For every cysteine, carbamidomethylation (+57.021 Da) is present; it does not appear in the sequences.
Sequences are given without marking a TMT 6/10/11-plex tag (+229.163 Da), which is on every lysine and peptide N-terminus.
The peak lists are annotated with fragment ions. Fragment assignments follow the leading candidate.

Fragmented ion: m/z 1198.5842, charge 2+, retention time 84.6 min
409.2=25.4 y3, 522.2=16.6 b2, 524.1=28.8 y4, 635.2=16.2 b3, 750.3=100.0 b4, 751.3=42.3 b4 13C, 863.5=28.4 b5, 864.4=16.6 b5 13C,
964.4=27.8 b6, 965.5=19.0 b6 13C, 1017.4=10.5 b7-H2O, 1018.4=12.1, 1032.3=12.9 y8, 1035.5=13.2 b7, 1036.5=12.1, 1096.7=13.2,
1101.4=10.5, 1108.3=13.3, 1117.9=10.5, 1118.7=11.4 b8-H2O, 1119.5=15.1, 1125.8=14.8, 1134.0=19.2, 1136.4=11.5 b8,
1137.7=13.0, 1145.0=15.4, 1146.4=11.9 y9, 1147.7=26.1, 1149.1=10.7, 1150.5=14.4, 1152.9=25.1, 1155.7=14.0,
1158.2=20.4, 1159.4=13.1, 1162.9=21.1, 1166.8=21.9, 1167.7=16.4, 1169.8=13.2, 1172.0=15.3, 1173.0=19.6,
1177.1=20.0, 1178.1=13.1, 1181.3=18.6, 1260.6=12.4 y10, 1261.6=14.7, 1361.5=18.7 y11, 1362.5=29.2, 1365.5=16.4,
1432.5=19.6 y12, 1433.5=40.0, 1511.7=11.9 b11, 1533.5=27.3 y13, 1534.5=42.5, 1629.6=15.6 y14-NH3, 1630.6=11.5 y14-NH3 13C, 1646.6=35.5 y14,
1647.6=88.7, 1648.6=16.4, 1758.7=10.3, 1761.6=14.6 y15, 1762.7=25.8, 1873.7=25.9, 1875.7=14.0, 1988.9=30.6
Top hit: EYLDLTATNNFFVDDYAR 0.99
Mods: only the fixed ones
Molecular formula: C106[13C]4H159N24[15N]O35
Order not fixed by the main ion series: E1-Y2, F12-D14, Y16-R18

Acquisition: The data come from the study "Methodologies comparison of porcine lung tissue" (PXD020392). Species of origin: Sus scrofa domesticus. Conditions of this sample: material: lung tissue; tmt mix: control and hydrogen sulfide inhalation lung samples; fraction: fraction 4. The digestion used trypsin. Setup: Orbitrap Fusion Lumos, CID. MS2 resolution: low (0.5 m/z tolerance).